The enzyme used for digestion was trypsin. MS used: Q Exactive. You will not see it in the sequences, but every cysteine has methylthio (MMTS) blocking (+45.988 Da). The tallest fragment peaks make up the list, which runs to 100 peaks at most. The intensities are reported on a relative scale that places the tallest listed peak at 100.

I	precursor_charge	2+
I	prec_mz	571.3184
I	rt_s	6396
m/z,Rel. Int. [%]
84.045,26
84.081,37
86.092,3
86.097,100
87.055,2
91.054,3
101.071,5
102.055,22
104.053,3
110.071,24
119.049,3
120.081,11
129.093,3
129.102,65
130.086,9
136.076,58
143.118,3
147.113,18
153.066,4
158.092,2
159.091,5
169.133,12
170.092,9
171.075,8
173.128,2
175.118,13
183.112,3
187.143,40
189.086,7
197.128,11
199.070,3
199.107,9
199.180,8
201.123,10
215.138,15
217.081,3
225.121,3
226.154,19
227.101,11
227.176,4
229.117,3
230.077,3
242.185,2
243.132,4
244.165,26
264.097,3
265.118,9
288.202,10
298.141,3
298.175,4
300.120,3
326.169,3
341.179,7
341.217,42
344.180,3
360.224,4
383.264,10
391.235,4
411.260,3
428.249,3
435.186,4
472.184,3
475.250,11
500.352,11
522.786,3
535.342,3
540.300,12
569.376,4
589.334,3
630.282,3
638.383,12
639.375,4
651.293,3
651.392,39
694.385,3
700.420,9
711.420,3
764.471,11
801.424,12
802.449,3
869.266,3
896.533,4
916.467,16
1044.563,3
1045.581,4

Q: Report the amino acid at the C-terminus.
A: Lysine [K].

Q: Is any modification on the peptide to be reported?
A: No, there is none to report.

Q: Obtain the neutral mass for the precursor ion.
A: 1140.622 Da, which is the difference m/z − 1.00728 multiplied by 2.

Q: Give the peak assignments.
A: 86.10 = immonium L/I, 129.10 = y1-H2O, 136.08 = immonium Y, 341.22 = y3, 84.08 = immonium K-NH3, 244.17 = y2, 226.15 = b2, 147.11 = y1, 916.47 = y8, 801.42 = b7, 638.38 = y6, 130.09 = y1-NH3, 341.18 = b3, 298.18 = int(PLS), 428.25 = y4, 1044.56 = y9, 522.79 = y9(2+)

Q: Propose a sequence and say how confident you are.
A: PKDYPLSPPK - 0.99

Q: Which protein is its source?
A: Ubiquitin-conjugating enzyme E2 7 (UBC7, Q02159), residues 61 to 70.

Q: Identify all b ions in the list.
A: b2, b3 and b7.

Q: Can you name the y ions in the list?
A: y1, y2, y3, y4, y6, y8 and y9.